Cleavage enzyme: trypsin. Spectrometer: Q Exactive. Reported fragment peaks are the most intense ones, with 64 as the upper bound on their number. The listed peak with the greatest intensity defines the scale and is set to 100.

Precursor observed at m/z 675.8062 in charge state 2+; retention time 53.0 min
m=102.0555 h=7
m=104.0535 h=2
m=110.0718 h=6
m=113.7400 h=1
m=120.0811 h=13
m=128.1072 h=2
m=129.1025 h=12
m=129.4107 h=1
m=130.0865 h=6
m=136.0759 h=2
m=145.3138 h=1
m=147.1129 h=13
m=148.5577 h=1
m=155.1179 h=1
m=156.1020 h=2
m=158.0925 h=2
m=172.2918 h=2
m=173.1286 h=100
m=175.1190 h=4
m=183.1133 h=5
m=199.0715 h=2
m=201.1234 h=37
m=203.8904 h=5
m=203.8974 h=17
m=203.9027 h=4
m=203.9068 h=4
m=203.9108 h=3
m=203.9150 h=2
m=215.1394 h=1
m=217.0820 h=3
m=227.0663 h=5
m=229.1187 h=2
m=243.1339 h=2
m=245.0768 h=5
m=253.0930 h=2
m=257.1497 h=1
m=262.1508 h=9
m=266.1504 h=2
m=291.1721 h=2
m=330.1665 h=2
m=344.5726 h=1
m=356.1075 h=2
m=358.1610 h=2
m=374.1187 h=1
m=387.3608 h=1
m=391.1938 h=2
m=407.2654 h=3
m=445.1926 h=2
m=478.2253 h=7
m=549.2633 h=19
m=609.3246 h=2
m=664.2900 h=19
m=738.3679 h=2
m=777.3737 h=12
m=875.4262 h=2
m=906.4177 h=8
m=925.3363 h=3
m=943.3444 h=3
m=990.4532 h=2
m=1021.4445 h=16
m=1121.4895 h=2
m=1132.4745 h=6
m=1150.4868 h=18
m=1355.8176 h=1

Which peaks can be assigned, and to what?
y1 +R at 175.1190, y2 +S at 262.1508, y3 +E at 391.1938, y4 +S at 478.2253, y5 +A at 549.2633, y6 +D at 664.2900, y7 +L at 777.3737, y8 +E at 906.4177, y9 +D at 1021.4445, y10 +E at 1150.4868, b2 +SI at 201.1234, b3 +E at 330.1665, b4 +D at 445.1926, y1-NH3 at 158.0925, y10-H2O at 1132.4745, b2-H2O at 183.1133, a2 at 173.1286, SE-H2O internal at 199.0715, IE-CO internal at 215.1394, SE internal at 217.0820, ED-H2O internal at 227.0663, LD internal at 229.1187, IE internal at 243.1339, ED internal at 245.0768, EDE-H2O internal at 356.1075, IED internal at 358.1610, EDE internal at 374.1187, immonium E at 102.0555

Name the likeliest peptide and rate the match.
SIEDELDASESR, probability 99%